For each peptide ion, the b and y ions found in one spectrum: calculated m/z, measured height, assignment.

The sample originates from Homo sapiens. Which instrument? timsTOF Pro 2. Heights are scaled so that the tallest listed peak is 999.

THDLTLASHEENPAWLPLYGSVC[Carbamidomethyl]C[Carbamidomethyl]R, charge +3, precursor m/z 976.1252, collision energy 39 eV
495.180 119 y3
556.255 358 y9^2
612.797 673 y10^2
674.810 414 b12^2
723.336 660 b13^2
738.302 557 y6
752.394 203 b7
758.855 577 b14^2
851.895 824 b15^2
901.365 295 y7
908.437 999 b16^2
976.485 660 b9
1014.450 434 y8
1044.475 267 y17^2
1111.502 163 y9
1224.586 219 y10
1234.570 275 b11
1702.782 314 b15

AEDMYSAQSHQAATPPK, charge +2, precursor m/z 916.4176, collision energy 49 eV
316.114 350 b3
341.218 999 y3
442.266 407 y4
513.303 428 y5
584.340 328 y6
697.250 635 b6
712.399 342 y7
849.458 371 y8
936.490 253 y9
1064.548 196 y10
1120.436 318 b10
1135.585 253 y11
1248.495 218 b11
1319.532 225 b12
1390.569 118 b13
1491.617 196 b14

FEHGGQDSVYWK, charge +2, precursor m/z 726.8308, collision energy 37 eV
333.192 713 y2
414.177 471 b3
471.199 517 b4
496.255 786 y3
595.324 573 y4
656.279 500 b6
682.356 320 y5
771.306 494 b7
858.338 741 b8
925.441 219 y7
957.406 999 b9
982.463 578 y8
1039.484 337 y9
1120.469 724 b10
1176.543 309 y10
1306.549 236 b11

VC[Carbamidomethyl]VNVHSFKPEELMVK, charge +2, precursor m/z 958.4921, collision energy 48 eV
246.181 999 y2
473.218 830 b4
619.348 391 y5
709.345 648 b6
796.377 315 b7
845.444 526 y7
943.445 356 b8
973.539 251 y8
1071.540 543 b9
1120.607 298 y9
1207.639 415 y10

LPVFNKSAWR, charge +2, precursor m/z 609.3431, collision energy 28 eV
310.213 205 b3
457.281 235 b4
519.267 160 y4
571.324 188 b5
699.419 160 b6
761.405 129 y6
857.488 143 b8
908.474 999 y7
1104.595 35 y9

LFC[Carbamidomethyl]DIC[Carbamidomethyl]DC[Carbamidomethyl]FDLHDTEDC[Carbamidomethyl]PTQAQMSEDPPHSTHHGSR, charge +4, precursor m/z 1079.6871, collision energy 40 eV
536.217 470 b4
556.771 97 y10^2
649.301 417 b5
722.322 999 y13^2
798.818 529 b12^2
851.871 398 y15^2
887.390 407 y16^2
924.359 393 b7
1028.890 335 b16^2
1112.534 301 y10
1130.484 388 y20^2
1207.955 267 b19^2

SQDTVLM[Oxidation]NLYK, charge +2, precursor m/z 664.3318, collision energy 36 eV
423.260 999 y3
537.303 50 y4
684.339 464 y5
797.423 574 y6
896.491 734 y7
997.539 453 y8
1112.566 441 y9

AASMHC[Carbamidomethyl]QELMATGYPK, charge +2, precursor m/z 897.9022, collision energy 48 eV
464.250 698 y4
498.213 999 b5
636.335 622 y6
658.244 729 b6
767.376 151 y7
786.302 515 b7
915.345 402 b8
1009.502 716 y9
1028.429 823 b9
1137.561 603 y10
1159.469 666 b10

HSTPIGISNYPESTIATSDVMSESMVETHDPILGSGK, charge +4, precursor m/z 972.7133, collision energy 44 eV
326.146 220 b3
348.188 379 y4
461.272 254 y5
535.767 325 b10^2
536.283 416 b5
593.304 272 b6
671.409 318 y7
706.388 458 b7
735.867 511 y14^2
786.436 220 y8
793.420 204 b8
799.396 231 b15^2
843.904 719 y16^2
907.463 379 b9
909.424 522 y17^2
923.495 439 y9
1016.472 295 y19^2
1024.542 329 y10
1070.526 401 b10
1110.512 329 y21^2
1146.030 999 y22^2
1202.572 397 y23^2
1252.653 254 y12
1383.654 412 b13
1383.694 193 y13
1484.702 178 b14

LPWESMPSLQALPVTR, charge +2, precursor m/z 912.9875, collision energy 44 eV
375.235 836 y3
397.223 955 b3
472.288 474 y4
526.266 525 b4
585.372 511 y5
613.298 696 b5
656.409 629 y6
744.339 962 b6
784.468 326 y7
984.584 614 y9
1041.507 444 b9
1081.636 999 y10
1353.687 733 b12

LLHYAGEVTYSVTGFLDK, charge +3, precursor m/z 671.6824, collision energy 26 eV
364.234 331 b3
375.224 550 y3
442.237 470 b8^2
492.761 999 b9^2
515.266 597 y9^2
522.292 473 y4
527.298 491 b4
565.790 623 y10^2
574.293 204 b10^2
579.314 910 y5
617.809 659 b11^2
655.356 136 b6
667.343 408 b12^2
680.361 958 y6
717.867 579 b13^2
743.875 434 y14^2
746.378 390 b14^2
779.430 532 y7
784.399 340 b7
819.912 429 b15^2
866.462 378 y8
883.467 269 b8
984.515 310 b9
1029.525 299 y9
1130.573 417 y10
1147.578 210 b10
1234.610 325 b11

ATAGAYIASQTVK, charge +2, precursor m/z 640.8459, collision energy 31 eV
301.151 360 b4
347.229 317 y3
372.188 464 b5
535.251 238 b6
562.320 362 y5
633.357 999 y6
648.335 501 b7
719.372 175 b8
746.441 843 y7
806.404 393 b9
909.504 504 y8
934.463 348 b10
980.541 156 y9
1037.563 204 y10
1108.600 306 y11
1209.647 212 y12

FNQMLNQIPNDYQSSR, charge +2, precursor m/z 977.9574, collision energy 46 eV
262.119 806 b2
390.177 946 b3
477.242 938 y4
640.305 999 y5
748.345 955 b6
755.332 596 y6
869.375 736 y7
876.403 561 b7
966.428 868 y8
989.487 298 b8
1079.512 447 y9
1086.540 368 b9
1321.613 692 y11
1565.738 193 y13

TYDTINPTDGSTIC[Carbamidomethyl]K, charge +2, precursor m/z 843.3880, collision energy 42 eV
265.118 498 b2
307.143 193 y2
380.145 185 b3
420.228 280 y3
481.193 311 b4
521.275 239 y4
594.277 249 b5
608.307 144 y5
665.329 262 y6
708.320 413 b6
780.356 406 y7
881.403 411 y8
978.456 999 y9
1021.447 90 b9
1092.499 357 y10
1205.583 239 y11
1306.631 126 y12
1421.658 208 y13